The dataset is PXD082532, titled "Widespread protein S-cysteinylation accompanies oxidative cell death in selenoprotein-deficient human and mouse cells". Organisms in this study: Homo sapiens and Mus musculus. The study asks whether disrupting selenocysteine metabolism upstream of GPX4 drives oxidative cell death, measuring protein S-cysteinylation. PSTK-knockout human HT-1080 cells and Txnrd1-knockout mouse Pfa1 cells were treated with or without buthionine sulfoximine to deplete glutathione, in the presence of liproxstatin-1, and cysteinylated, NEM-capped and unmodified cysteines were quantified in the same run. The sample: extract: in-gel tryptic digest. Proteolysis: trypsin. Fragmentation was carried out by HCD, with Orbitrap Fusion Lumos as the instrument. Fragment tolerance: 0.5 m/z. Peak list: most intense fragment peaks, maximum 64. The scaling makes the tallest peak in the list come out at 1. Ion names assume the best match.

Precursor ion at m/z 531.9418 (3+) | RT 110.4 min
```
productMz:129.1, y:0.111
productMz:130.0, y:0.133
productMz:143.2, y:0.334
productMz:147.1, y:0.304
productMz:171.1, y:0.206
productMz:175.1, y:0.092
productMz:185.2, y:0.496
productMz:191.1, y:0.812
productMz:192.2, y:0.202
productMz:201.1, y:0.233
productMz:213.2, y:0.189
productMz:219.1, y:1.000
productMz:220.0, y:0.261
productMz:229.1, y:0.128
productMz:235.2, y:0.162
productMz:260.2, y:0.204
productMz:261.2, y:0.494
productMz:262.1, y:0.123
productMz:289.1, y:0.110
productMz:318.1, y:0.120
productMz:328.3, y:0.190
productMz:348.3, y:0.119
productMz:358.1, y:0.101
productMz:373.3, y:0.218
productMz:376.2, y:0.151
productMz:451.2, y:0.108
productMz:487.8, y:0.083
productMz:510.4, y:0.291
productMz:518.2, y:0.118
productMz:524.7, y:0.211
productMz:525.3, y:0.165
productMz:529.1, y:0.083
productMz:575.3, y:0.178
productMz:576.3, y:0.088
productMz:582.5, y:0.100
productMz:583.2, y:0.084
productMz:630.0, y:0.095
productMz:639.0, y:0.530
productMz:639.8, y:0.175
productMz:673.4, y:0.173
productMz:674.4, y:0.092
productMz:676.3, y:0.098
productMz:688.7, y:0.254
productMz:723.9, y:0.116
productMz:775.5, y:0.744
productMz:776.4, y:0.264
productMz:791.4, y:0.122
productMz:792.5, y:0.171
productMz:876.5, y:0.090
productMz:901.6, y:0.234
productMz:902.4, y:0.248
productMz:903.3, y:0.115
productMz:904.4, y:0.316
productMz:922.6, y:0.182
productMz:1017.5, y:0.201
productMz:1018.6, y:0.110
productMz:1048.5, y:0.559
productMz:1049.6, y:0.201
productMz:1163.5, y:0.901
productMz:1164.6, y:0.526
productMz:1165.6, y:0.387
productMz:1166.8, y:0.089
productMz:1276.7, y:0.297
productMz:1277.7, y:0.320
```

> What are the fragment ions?
y1+ at 147.1, y2+ at 260.2, y3+ at 373.3, y4+ at 510.4, y5+ at 673.4, y6+ at 901.6, y6++ at 451.2, y7+ at 1048.5, y7++ at 524.7, y8+ at 1163.5, y8++ at 582.5, y9+ at 1276.7, y9++ at 639.0, y10++ at 688.7, y11++ at 723.9, b2+ at 219.1, b3+ at 318.1, y1-H2O+ at 129.1, y1-NH3+ at 130.0, y9-H2O++ at 630.0, b2-H2O+ at 201.1, a2+ at 191.1, y5+ isotope at 674.4, y7+ isotope at 1049.6, y8+ isotope at 1164.6

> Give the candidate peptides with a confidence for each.
FAVLDFC(+125.05)YHLLK, 99%

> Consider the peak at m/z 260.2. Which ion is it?
The ion at m/z 260.2 is y2+, corresponding to the last 2 residues (LK), charge 1+.

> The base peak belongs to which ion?
m/z 219.1 corresponds to b2+, i.e. the first 2 residues (FA), charge 1+.